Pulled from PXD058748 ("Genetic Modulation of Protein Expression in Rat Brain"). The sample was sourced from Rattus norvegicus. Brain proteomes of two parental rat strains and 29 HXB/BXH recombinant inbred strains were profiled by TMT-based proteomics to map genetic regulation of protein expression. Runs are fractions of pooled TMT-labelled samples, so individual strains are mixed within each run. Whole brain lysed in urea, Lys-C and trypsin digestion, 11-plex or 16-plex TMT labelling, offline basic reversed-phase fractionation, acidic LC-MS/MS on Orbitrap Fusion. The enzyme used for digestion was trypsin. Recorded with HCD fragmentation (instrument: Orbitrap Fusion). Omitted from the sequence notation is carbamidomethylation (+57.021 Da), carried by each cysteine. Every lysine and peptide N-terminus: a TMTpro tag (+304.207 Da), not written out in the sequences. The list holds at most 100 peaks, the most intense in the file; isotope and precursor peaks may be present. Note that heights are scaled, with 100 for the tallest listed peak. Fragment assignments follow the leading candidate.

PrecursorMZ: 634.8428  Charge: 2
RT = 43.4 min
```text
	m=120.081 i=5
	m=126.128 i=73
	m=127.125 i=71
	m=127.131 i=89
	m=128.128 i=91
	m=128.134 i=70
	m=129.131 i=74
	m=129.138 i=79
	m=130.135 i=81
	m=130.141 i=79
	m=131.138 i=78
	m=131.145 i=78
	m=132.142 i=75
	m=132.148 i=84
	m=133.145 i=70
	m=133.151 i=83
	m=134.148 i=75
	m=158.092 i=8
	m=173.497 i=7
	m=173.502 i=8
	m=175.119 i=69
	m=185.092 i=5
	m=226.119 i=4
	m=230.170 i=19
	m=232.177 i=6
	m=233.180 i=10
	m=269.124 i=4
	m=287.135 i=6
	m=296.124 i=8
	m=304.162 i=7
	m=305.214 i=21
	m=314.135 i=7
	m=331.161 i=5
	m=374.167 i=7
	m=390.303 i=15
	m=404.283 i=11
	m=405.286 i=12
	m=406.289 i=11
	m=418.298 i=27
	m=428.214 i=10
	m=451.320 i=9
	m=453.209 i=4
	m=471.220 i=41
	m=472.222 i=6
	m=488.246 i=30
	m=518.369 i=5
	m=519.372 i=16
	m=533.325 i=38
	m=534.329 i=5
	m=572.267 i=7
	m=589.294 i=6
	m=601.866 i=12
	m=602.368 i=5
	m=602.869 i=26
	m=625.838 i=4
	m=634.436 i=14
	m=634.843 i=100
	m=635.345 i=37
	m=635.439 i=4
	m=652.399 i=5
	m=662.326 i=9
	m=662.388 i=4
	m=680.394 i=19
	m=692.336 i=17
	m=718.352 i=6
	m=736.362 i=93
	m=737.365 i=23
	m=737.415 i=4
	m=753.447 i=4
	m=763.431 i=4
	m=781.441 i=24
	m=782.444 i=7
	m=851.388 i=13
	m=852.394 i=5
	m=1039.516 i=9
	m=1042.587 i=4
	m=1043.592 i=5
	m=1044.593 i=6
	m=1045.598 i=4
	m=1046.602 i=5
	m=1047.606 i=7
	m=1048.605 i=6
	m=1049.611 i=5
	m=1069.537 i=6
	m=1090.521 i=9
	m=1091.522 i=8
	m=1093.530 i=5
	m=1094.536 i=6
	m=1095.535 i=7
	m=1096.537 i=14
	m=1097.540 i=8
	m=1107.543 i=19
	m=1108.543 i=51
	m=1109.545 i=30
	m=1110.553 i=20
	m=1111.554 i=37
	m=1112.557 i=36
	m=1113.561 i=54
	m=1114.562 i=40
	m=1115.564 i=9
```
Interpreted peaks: 175.119 [y1]; 304.162 [y2]; 488.246 [y4]; 589.294 [y5]; 736.362 [y6]; 851.388 [y7]; 418.298 [b1]; 533.325 [b2]; 680.394 [b3]; 781.441 [b4]; 158.092 [y1-NH3]; 287.135 [y2-NH3]; 374.167 [y3-NH3]; 471.220 [y4-NH3]; 572.267 [y5-NH3]; 718.352 [y6-H2O]; 662.388 [b3-H2O]; 763.431 [b4-H2O]; 390.303 [a1]; 652.399 [a3]; 753.447 [a4]; 625.838 [prec-H2O 2+]; 634.843 [prec 2+]; 185.092 [internal-PS]; 296.124 [internal-PSE-H2O]; 314.135 [internal-PSE]; 120.081 [imm(F)]; 305.214 [intact tag]; 126.128 [reporter]; 127.125 [reporter]; 127.131 [reporter]; 128.128 [reporter]; 128.134 [reporter]; 129.131 [reporter]; 129.138 [reporter]; 130.135 [reporter]; 130.141 [reporter]; 131.138 [reporter]; 131.145 [reporter]; 132.142 [reporter]; 132.148 [reporter]; 133.145 [reporter]; 133.151 [reporter]; 134.148 [reporter]; 472.222 [y4-NH3 isotope]; 534.329 [b2 isotope]; 635.345 [prec 2+ isotope]; 737.365 [y6 isotope]; 782.444 [b4 isotope]; 852.394 [y7 isotope]
Interpretation: IDFTPSER, firm
Mods: only the fixed ones | Calculated mass: 1267.6733 Da | Error: -1.8 ppm | Intensity explained: 75% | Cleavages seen: 6 of 7 | Source protein: Vacuolar protein sorting-associated protein 18 homolog (Vps18, F7F0E9) | Position in protein: 49-56 | Measured neutral mass: 1267.671 Da